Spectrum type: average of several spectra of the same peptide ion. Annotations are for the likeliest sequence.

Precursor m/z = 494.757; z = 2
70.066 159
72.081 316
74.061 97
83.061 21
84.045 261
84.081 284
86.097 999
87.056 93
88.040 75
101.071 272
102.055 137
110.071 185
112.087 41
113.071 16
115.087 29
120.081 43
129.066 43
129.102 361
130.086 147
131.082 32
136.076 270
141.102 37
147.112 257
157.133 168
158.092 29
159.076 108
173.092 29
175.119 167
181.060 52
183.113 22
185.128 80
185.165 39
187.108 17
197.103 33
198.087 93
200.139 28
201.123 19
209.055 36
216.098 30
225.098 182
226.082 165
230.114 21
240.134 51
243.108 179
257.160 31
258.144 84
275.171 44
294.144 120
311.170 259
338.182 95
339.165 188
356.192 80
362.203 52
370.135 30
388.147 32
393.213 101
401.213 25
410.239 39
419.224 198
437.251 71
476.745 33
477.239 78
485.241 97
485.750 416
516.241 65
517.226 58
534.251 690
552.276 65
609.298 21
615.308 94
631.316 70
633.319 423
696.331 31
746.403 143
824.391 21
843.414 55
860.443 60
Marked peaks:
147.112  y_1 +K
275.171  y_2 +Q
362.203  y_3 +S
419.224  y_4 +G
534.251  y_5 +N(+0.98)
633.319  y_6 +V
746.403  y_7 +I
860.443  y_8 +N
243.108  b_2 +QN
356.192  b_3 +I
129.102  y_1-H2O
130.086  y_1-NH3
257.160  y_2-H2O
258.144  y_2-NH3
401.213  y_4-H2O
516.241  y_5-H2O
517.226  y_5-NH3
615.308  y_6-H2O
843.414  y_8-NH3
225.098  b_2-H2O
226.082  b_2-NH3
338.182  b_3-H2O
339.165  b_3-NH3
437.251  b_4-H2O
552.276  b_5-H2O
609.298  b_6-H2O
696.331  b_7-H2O
824.391  b_8-H2O
101.071  a_1
485.750  precursor-H2O 2+
198.087  internal SQ-H2O
216.098  internal SQ
388.147  internal N(+0.98)GSQ
72.081  imm(V)
84.045  imm(Q-NH3)
84.081  imm(K-NH3)
86.097  imm(L/I)
87.056  imm(N)
Proposed peptide: QNIVN(+0.98)GSQK
Reliability: near certain, 99%
PTMs: deamidation on N5; Formula: C40H69N13O16; Bond coverage: 8 of 8; Protein match: Glycogen phosphorylase (glgP, P0AC86); Residues: 158-166; Protein's organism: Escherichia coli; Residues whose order the peaks leave open: none

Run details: Organism(s): Escherichia coli. Frag. method: HCD.